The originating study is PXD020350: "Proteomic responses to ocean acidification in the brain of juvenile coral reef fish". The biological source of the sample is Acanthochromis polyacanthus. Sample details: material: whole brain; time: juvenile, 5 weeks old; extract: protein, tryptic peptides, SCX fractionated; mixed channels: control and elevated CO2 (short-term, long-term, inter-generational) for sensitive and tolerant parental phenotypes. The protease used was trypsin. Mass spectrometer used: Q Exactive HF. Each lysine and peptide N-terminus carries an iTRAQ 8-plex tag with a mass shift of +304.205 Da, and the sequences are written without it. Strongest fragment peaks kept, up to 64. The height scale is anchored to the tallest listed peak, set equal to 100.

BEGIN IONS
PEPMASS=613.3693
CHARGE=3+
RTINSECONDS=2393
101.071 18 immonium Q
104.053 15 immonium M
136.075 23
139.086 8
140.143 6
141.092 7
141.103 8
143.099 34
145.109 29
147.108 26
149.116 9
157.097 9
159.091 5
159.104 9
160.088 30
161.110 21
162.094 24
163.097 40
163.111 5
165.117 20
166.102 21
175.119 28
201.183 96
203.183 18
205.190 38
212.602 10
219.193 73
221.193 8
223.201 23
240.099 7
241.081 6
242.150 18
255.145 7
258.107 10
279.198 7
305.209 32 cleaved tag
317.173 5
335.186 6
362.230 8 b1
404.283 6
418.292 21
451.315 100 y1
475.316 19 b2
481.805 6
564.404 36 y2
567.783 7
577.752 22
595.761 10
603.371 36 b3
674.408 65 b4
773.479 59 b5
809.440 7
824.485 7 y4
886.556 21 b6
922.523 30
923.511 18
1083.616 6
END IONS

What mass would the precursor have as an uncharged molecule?
In daltons, 1837.086, from (m/z − 1.00728) × 3.

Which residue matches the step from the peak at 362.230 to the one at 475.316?
The gap amounts to 113.086; the matching residue is leucine or isoleucine (L/I) at residue mass 113.084.

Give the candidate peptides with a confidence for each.
1. GLQAVIQEMLK 0.99

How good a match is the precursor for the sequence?
By calculation the m/z is 613.3725, which means an error of -5.2 ppm.

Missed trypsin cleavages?
None present.

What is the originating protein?
Pyroglutamyl-peptidase I (A0A3Q1GXG0), residues 183 to 193.